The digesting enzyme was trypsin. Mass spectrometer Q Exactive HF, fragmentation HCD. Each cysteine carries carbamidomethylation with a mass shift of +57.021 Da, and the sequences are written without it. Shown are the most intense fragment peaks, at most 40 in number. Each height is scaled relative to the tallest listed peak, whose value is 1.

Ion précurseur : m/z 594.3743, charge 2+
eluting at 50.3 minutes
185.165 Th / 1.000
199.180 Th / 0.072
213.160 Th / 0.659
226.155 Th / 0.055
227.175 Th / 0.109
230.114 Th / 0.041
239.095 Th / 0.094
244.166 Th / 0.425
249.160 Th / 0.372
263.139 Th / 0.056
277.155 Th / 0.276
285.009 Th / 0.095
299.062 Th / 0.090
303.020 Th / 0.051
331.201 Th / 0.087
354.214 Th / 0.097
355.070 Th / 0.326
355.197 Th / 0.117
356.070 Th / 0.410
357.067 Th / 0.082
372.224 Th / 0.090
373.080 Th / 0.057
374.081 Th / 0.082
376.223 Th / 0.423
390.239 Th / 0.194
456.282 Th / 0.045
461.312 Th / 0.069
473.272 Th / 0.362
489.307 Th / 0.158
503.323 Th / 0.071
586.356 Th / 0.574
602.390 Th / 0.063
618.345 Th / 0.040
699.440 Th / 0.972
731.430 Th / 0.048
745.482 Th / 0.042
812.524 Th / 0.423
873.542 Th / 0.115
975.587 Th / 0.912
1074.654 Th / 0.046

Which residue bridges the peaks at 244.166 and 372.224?
Observed 128.058, residue mass 128.059, matched to glutamine (Q).

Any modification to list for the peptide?
None.

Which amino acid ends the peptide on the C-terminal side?
Lysine [K].

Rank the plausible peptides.
LVYLLITQPK
P(correct): 0.99
Also possible: none

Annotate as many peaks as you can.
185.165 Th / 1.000 a(2)
199.180 Th / 0.072 internal-LL-CO
213.160 Th / 0.659 b(2)
226.155 Th / 0.055 y(2)-H2O
227.175 Th / 0.109 internal-LL
230.114 Th / 0.041 internal-TQ
239.095 Th / 0.094 unassigned
244.166 Th / 0.425 y(2)
249.160 Th / 0.372 internal-YL-CO
263.139 Th / 0.056 internal-VY
277.155 Th / 0.276 internal-YL
285.009 Th / 0.095 unassigned
299.062 Th / 0.090 unassigned
303.020 Th / 0.051 unassigned
331.201 Th / 0.087 unassigned
354.214 Th / 0.097 y(3)-H2O
355.070 Th / 0.326 unassigned
355.197 Th / 0.117 y(3)-NH3
356.070 Th / 0.410 unassigned
357.067 Th / 0.082 unassigned
372.224 Th / 0.090 y(3)
373.080 Th / 0.057 unassigned
374.081 Th / 0.082 unassigned
376.223 Th / 0.423 b(3)
390.239 Th / 0.194 internal-YLL
456.282 Th / 0.045 internal-LITQ
461.312 Th / 0.069 a(4)
473.272 Th / 0.362 y(4)
489.307 Th / 0.158 b(4)
503.323 Th / 0.071 internal-YLLI
586.356 Th / 0.574 y(5)
602.390 Th / 0.063 b(5)
618.345 Th / 0.040 unassigned
699.440 Th / 0.972 y(6)
731.430 Th / 0.048 unassigned
745.482 Th / 0.042 unassigned
812.524 Th / 0.423 y(7)
873.542 Th / 0.115 unassigned
975.587 Th / 0.912 y(8)
1074.654 Th / 0.046 y(9)

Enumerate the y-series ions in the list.
y2, y3, y4, y5, y6, y7, y8 and y9.

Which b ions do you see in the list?
b2, b3, b4 and b5.

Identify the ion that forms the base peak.
That's a(2) at m/z 185.165, in other words the first 2 residues (LV), charge 1+, minus CO.